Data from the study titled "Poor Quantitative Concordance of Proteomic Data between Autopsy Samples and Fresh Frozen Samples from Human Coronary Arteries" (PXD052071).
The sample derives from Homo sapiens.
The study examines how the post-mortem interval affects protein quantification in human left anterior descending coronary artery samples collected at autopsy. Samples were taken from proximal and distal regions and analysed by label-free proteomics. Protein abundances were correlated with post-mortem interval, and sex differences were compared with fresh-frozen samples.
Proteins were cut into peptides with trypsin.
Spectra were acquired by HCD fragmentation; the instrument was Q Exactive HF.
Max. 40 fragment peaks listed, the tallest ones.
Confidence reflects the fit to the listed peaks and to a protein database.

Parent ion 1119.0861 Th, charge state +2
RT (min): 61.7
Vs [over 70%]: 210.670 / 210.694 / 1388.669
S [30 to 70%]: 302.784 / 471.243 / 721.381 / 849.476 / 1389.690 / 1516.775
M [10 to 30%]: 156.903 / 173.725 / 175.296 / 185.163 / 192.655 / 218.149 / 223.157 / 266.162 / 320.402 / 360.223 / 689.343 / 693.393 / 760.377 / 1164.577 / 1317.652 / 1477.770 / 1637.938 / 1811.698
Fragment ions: 218.149 -> y2, 360.223 -> y4, 689.343 -> y7, 760.377 -> y8, 1317.652 -> y13, 1388.669 -> y14, 1516.775 -> y15, 471.243 -> b4, 721.381 -> b6, 849.476 -> b7, 1164.577 -> b10, 1477.770 -> b13, 185.163 -> a2, 693.393 -> a6
Best candidate: VLEELHKAEDSLLAAEEAAAK
Conf.: 90%
Mods: none | Calculated mass: 2236.1587 Da | Bond coverage: 9 of 20 | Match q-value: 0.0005 | Species: Homo sapiens | Neutral mass: 2236.158 Da